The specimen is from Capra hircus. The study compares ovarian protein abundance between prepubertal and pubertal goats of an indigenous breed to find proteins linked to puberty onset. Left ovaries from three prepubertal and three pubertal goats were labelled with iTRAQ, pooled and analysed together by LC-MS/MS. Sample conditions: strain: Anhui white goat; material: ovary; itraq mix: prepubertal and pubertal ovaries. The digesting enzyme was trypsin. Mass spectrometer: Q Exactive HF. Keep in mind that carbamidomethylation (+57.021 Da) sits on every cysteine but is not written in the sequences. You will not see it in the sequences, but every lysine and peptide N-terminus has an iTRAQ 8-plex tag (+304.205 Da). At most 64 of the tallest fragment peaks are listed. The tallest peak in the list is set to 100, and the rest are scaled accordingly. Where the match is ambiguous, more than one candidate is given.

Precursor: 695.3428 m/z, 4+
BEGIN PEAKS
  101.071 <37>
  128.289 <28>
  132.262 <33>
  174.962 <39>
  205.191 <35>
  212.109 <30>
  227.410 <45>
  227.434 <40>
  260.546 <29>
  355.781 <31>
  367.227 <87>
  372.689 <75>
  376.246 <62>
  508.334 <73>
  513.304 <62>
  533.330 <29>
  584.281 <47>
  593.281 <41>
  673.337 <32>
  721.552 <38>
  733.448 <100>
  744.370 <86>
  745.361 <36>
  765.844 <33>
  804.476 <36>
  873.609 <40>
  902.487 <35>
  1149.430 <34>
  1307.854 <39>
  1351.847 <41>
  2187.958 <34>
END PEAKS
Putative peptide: AHCAPESQSSGGGAQGSTAPQGK, 90%
Precursor mass error: -6.9 ppm | Explained intensity: 55% | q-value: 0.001 | Observed mass: 2777.342 Da | Residues whose order the peaks leave open: P5-Q8, S9-G13, A14-T18, P20-Q21, G22-K23
Explained peaks: y2 = 508.33, y4 = 733.45, y4++ = 367.23, y5 = 804.48, b1 = 376.25, b2 = 513.30, b3 = 673.34, b4 = 744.37, b4++ = 372.69, b8++ = 593.28, b13++ = 765.84, b8-H2O++ = 584.28, imm. Q = 101.07